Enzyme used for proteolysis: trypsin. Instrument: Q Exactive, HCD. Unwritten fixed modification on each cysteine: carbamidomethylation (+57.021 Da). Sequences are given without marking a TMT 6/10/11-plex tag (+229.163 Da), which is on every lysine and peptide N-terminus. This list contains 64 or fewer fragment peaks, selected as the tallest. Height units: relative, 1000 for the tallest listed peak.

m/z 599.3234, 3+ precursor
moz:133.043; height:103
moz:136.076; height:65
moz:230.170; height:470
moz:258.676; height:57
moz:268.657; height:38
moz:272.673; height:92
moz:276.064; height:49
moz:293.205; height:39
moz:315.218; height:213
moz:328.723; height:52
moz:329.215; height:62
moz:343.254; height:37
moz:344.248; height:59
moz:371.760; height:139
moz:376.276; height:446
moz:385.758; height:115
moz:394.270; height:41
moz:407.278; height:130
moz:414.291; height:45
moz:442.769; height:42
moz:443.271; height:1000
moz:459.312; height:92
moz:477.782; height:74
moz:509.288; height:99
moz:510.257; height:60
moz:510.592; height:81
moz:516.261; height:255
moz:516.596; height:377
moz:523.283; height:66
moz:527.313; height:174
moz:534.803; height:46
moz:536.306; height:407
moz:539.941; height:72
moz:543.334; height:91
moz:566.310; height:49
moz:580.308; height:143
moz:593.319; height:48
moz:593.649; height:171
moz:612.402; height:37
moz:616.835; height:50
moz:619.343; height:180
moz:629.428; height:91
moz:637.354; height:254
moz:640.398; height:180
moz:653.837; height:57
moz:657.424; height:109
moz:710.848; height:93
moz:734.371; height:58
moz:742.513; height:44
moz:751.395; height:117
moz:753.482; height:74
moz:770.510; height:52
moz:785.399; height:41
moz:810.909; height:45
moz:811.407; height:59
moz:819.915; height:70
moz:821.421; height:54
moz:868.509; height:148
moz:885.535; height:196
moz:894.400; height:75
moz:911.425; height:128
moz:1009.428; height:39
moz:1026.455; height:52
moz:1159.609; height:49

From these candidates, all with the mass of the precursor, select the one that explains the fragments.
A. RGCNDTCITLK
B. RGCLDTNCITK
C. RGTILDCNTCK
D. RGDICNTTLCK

C; RGTILDCNTCK. b and y ions matched to peaks: 2 for A, 2 for B, 18 for C and 4 for D.

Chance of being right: 99%
Explained peaks:
ion	m/z
imm(C(cam))	133.04
intact tag	230.17
y2++	268.66
b3++	272.67
DC internal	276.06
b4++	329.22
y1+	376.28
b5++	385.76
b6++	443.27
b7++	523.28
b3-NH3+	527.31
y2+	536.31
b8++	580.31
prec-H2O+++	593.32
prec-NH3+++	593.65
y3-H2O+	619.34
a4+	629.43
y3+	637.35
b4-NH3+	640.40
b4+	657.42
b10++	710.85
y4-NH3+	734.37
a5+	742.51
y4+	751.40
b5-NH3+	753.48
b5+	770.51
b6-NH3+	868.51
b6+	885.54
y5-NH3+	894.40
y5+	911.43
y6-NH3+	1009.43
y6+	1026.46
b8+	1159.61